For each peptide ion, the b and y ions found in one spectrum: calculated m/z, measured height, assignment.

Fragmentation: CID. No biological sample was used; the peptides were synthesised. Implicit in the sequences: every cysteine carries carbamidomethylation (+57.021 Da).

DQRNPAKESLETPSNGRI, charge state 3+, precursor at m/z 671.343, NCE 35
230.137 3 y4^2
244.093 19 b2
288.203 6 y2
306.148 7 b5^2
322.180 37 y6^2
341.667 18 b6^2
345.224 28 y3
372.704 23 y7^2
400.194 84 b3
405.714 31 b7^2
437.225 4 y8^2
459.267 46 y4
470.236 123 b8^2
493.767 13 y9^2
513.752 79 b9^2
514.237 261 b4
537.283 17 y10^2
546.299 81 y5
570.294 199 b10^2
611.290 53 b5
634.815 256 b11^2
643.352 999 y6
682.327 384 b6
685.339 124 b12^2
701.370 27 y13^2
733.865 19 b13^2
744.400 578 y7
749.897 23 y14^2
777.381 14 b14^2
806.918 28 y15^2
810.422 99 b7
834.403 12 b15^2
862.914 10 b16^2
873.442 511 y8
939.464 41 b8
986.527 127 y9
1026.496 17 b9
1073.559 128 y10
1139.580 5 b10
1202.601 61 y11
1268.623 9 b11
1330.696 8 y12
1369.671 2 b12
1401.733 1 y13

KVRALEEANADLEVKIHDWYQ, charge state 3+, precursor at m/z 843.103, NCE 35
310.140 148 y2
349.221 10 b6^2
384.272 21 b3
413.743 21 b7^2
431.198 22 y6^2
449.261 29 b8^2
455.309 15 b4
495.246 29 y7^2
496.219 109 y3
506.283 45 b9^2
541.801 136 b10^2
568.393 53 b5
599.315 292 b11^2
609.301 137 y9^2
611.246 61 y4
655.857 287 b12^2
665.843 183 y10^2
697.436 166 b6
720.378 417 b13^2
723.357 88 y11^2
748.305 222 y5
758.875 117 y12^2
769.912 999 b14^2
815.897 263 y13^2
826.478 505 b7
833.960 569 b15^2
851.415 35 y14^2
861.389 99 y6
890.502 536 b16^2
897.515 70 b8
915.936 44 y15^2
959.031 556 b17^2
980.458 33 y16^2
989.484 198 y7
1011.558 59 b9
1016.545 691 b18^2
1072.518 102 y18^2
1082.595 53 b10
1088.552 191 y8
1109.584 801 b19^2
1150.569 27 y19^2
1191.116 578 b20^2
1197.622 204 b11
1200.103 195 y20^2
1217.595 99 y9
1310.706 44 b12
1330.679 49 y10
1439.749 64 b13
1445.706 37 y11
1516.743 6 y12
1538.817 91 b14
1630.786 2 y13
1701.823 2 y14
1830.866 1 y15

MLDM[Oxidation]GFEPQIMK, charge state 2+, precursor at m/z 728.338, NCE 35
245.132 54 b2
278.153 125 y2
360.159 95 b3
373.199 6 y6^2
391.237 95 y3
475.244 11 y8^2
507.194 122 b4
519.296 27 y4
548.762 72 y9^2
564.216 54 b5
606.275 459 y10^2
616.349 999 y5
662.817 147 y11^2
711.284 310 b6
745.391 400 y6
840.327 490 b7
892.460 184 y7
937.379 13 b8
949.481 462 y8
1065.438 115 b9
1096.517 185 y9
1178.522 291 b10
1211.543 324 y10
1309.562 136 b11
1324.628 11 y11

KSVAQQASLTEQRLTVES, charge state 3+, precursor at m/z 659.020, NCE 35
216.134 12 b2
235.092 63 y2
315.203 16 b3
334.161 50 y3
357.201 108 b7^2
386.240 16 b4
435.209 60 y4
457.259 89 b9^2
481.251 14 y8^2
507.783 42 b10^2
514.298 61 b5
548.293 84 y5
572.304 157 b11^2
588.317 92 y10^2
631.833 445 y11^2
636.333 166 b12^2
642.357 273 b6
667.352 30 y12^2
704.394 48 y6
713.394 18 b7
714.384 94 b13^2
731.381 39 y13^2
770.926 168 b14^2
795.410 83 y14^2
800.426 81 b8
821.450 658 b15^2
832.452 47 y7
870.984 999 b16^2
880.463 42 y16^2
913.510 32 b9
923.979 296 y17^2
935.505 275 b17^2
961.495 115 y8
1014.558 15 b10
1062.543 19 y9
1143.600 13 b11
1262.659 6 y11
1461.754 3 y13

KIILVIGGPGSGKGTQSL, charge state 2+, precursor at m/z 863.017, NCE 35
242.186 3 b2
347.193 16 y3
355.270 96 b3
446.305 1 b9^2
448.240 7 y4
466.246 11 y10^2
468.354 116 b4
494.757 8 y11^2
505.262 30 y5
518.332 18 b11^2
523.267 26 y12^2
567.423 415 b5
629.344 15 y14^2
633.357 101 y6
639.401 45 b14^2
680.507 666 b6
690.378 133 y7
737.528 315 b7
742.428 55 y16^2
753.954 416 b16^2
777.410 110 y8
794.550 344 b8
797.470 749 b17^2
798.970 132 y17^2
834.432 173 y9
891.603 25 b9
931.484 475 y10
948.624 73 b10
988.506 513 y11
1035.656 122 b11
1045.527 999 y12
1092.678 42 b12
1158.611 697 y13
1220.772 130 b13
1257.680 258 y14
1277.794 25 b14
1370.764 141 y15
1378.842 106 b15
1483.848 58 y16
1506.900 10 b16
1596.932 20 y17

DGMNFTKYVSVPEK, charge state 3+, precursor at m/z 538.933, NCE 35
173.056 13 b2
187.108 46 y3^2
276.155 19 y2
280.158 13 y5^2
304.096 30 b3
329.692 55 y6^2
373.208 188 y3
397.679 74 b7^2
411.224 57 y7^2
418.139 45 b4
472.277 139 y4
475.271 111 y8^2
479.210 261 b8^2
525.795 109 y9^2
528.745 274 b9^2
559.309 999 y5
565.208 49 b5
572.261 125 b10^2
599.329 128 y10^2
621.795 47 b11^2
656.351 393 y11^2
658.377 171 y6
666.255 74 b6
670.321 45 b12^2
721.871 173 y12^2
734.842 60 b13^2
750.382 40 y13^2
794.350 133 b7
821.440 82 y7
949.535 14 y8
957.413 243 b8
1056.482 18 b9
1143.514 6 b10
1197.651 1 y10
1242.582 2 b11
1311.694 1 y11

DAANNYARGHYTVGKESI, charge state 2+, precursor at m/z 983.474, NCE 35
348.177 9 y3
372.151 15 b4
467.212 8 b9^2
476.271 62 y4
486.194 6 b5
517.269 12 y9^2
533.293 408 y5
535.742 80 b10^2
617.273 110 b11^2
632.361 138 y6
659.349 107 y12^2
667.797 129 b12^2
717.331 80 b13^2
720.295 47 b7
733.409 219 y7
740.881 8 y13^2
745.842 194 b14^2
797.902 193 y14^2
809.890 551 b15^2
854.924 192 y15^2
874.411 488 b16^2
876.396 277 b8
890.442 112 y16^2
896.472 254 y8
917.927 609 b17^2
925.961 999 y17^2
933.417 148 b9
1033.531 73 y9
1070.476 376 b10
1090.553 101 y10
1233.540 492 b11
1246.654 154 y11
1317.691 154 y12
1334.587 258 b12
1433.656 610 b13
1480.754 73 y13
1490.677 182 b14
1594.797 15 y14
1618.772 15 b15
1708.840 13 y15
1779.877 3 y16

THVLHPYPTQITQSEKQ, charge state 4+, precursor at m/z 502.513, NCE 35
147.076 8 y1
226.137 1 b4^2
229.131 1 b6^3
239.114 11 b2
246.127 5 y4^2
275.171 16 y2
283.485 1 b7^3
294.666 4 b5^2
310.156 37 y5^2
315.836 1 b8^3
338.182 8 b3
343.193 12 b6^2
349.519 5 b9^3
360.680 112 y6^2
392.205 37 b10^3
404.214 53 y3
417.222 41 y7^2
424.724 31 b7^2
429.900 149 b11^3
451.266 9 b4
463.582 999 b12^3
473.251 27 b8^2
491.246 210 y4
519.595 2 y13^3
523.775 22 b9^2
535.279 110 b14^3
557.290 2 y14^3
578.293 7 b15^3
580.301 12 y10^2
587.804 367 b10^2
588.325 325 b5
590.312 12 y15^3
619.305 271 y5
635.999 13 y16^3
644.346 482 b11^2
694.870 77 b12^2
720.352 105 y6
758.899 8 b13^2
778.889 1 y13^2
802.415 5 b14^2
833.436 15 y7
835.431 3 y14^2
848.441 5 b7
866.936 103 b15^2
945.494 1 b8
1046.542 1 b9
1174.600 1 b10

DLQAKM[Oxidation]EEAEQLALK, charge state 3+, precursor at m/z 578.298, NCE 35
229.118 97 b2
260.197 82 y2
331.234 67 y3
357.177 70 b3
386.732 49 y7^2
416.697 33 b7^2
428.214 74 b4
444.318 74 y4
451.253 21 y8^2
481.218 245 b8^2
515.774 47 y9^2
516.737 170 b9^2
556.309 210 b5
572.377 105 y5
581.258 7 b10^2
589.292 26 y10^2
645.288 125 b11^2
653.340 180 y11^2
688.858 631 y12^2
701.419 349 y6
701.830 349 b12^2
703.344 39 b6
737.348 425 b13^2
752.887 999 y13^2
772.456 287 y7
793.890 504 b14^2
832.387 33 b7
901.499 36 y8
961.430 42 b8
1030.542 11 y9
1032.467 22 b9
1161.509 4 b10
1402.652 1 b12

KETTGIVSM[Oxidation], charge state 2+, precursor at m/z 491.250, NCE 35
166.053 203 y1
253.085 804 y2
258.145 26 b2
259.134 7 b5^2
352.154 652 y3
359.193 76 b3
365.211 7 b7^2
460.240 149 b4
465.238 37 y4
517.262 26 b5
522.259 78 y5
623.307 109 y6
630.346 807 b6
724.355 33 y7
729.414 999 b7
816.446 230 b8
853.397 4 y8

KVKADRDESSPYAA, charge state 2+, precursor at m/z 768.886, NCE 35
356.266 29 b3
421.208 134 y4
427.303 12 b4
471.754 5 b8^2
498.225 24 y9^2
508.240 36 y5
515.270 6 b9^2
542.330 44 b5
558.786 29 b10^2
591.257 10 y11^2
595.272 5 y6
607.312 19 b11^2
655.305 112 y12^2
688.844 416 b12^2
698.431 61 b6
704.839 85 y13^2
724.315 999 y7
724.362 999 b13^2
813.458 94 b7
942.500 94 b8
995.443 52 y9
1029.532 40 b9
1110.470 19 y10
1116.564 122 b10
1181.507 72 y11
1309.602 69 y12
1376.680 4 b12
1408.670 11 y13

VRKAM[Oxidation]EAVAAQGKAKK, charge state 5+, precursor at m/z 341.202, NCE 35
147.113 11 y1
152.441 1 b4^3
173.626 6 y3^2
220.478 8 y6^3
244.157 52 y7^3
244.467 52 b6^3
256.177 9 b2
266.184 44 y5^2
267.836 197 y8^3
268.146 197 b7^3
275.208 2 y2
300.859 20 y9^3
301.169 20 b8^3
324.848 64 b9^3
330.214 103 y6^2
348.527 19 b10^3
365.732 234 y7^2
366.197 154 b6^2
367.552 11 y11^3
384.272 10 b3
391.213 1 b11^3
401.251 797 y8^2
401.716 999 b7^2
410.220 5 b12^3
416.564 2 y12^3
440.243 1 y13^3
451.250 368 b8^2
455.309 7 b4
474.340 2 y4
486.768 158 b9^2
522.287 24 b10^2
531.361 14 y5
602.344 3 b5
731.387 1 b6